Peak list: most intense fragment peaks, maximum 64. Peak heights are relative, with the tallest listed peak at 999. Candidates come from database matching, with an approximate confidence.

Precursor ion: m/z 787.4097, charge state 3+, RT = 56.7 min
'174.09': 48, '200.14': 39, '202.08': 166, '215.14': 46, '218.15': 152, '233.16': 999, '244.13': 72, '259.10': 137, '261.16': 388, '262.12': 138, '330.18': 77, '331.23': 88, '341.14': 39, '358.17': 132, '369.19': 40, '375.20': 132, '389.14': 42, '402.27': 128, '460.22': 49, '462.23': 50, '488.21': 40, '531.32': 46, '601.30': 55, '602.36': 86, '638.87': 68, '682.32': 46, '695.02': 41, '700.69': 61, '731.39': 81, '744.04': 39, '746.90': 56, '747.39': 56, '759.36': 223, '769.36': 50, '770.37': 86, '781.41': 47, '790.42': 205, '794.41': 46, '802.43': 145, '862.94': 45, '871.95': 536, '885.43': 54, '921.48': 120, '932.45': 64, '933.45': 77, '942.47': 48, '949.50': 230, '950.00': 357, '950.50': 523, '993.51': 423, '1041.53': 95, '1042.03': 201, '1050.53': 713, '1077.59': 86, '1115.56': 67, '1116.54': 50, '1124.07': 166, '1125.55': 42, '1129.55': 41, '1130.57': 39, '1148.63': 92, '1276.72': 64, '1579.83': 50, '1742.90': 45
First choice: LFNSGVYSTDKAKFAEAEALAK
Est. probability: 99%
Competing matches: none
Modified residues: none | Molecular formula: C107H166N26O34 | Theoretical neutral mass: 2359.2060 Da | Mass error: +0.5 ppm | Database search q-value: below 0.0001 | Measured neutral mass: 2359.207 Da | Residues whose order the peaks leave open: T9-D10, A21-K22
Peak labels: 174.09 -> int. NS-CO, 200.14 -> y2-H2O+, 202.08 -> int. NS, 218.15 -> y2+, 233.16 -> a2+, 244.13 -> int. DK, 259.10 -> int. NSG, 261.16 -> b2+, 262.12 -> int. FN, 331.23 -> y3+, 358.17 -> b3-NH3+, 375.20 -> b3+, 402.27 -> y4+, 462.23 -> b4+, 531.32 -> y5+, 601.30 -> b6-NH3+, 602.36 -> y6+, 638.87 -> y12++, 700.69 -> y20+++, 731.39 -> y7+, 746.90 -> y14++, 781.41 -> parent-H2O+++, 790.42 -> y15++, 802.43 -> y8+, 862.94 -> y16-H2O++, 871.95 -> y16++, 921.48 -> y17++, 949.50 -> y9+, 950.00 -> y18++, 950.50 -> y18++ 13C, 993.51 -> y19++, 1041.53 -> y20-H2O++, 1042.03 -> y20-NH3++, 1050.53 -> y20++, 1077.59 -> y10+, 1115.56 -> y21-NH3++, 1124.07 -> y21++, 1148.63 -> y11+, 1276.72 -> y12+, 1579.83 -> y15+, 1742.90 -> y16+

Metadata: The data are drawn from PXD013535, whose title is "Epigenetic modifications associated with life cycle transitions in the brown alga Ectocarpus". Source organism: Ectocarpus siliculosus. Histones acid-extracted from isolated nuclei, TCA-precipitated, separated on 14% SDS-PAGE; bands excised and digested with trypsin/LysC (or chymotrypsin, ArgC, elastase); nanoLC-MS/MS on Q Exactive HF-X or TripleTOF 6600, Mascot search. Experimental condition: strain: Ec32; material: histones from isolated nuclei; extract: acid-extracted histones, SDS-PAGE gel band, protease digest. Protein digestion was performed with trypsin. Data were collected with HCD fragmentation on Q Exactive HF-X.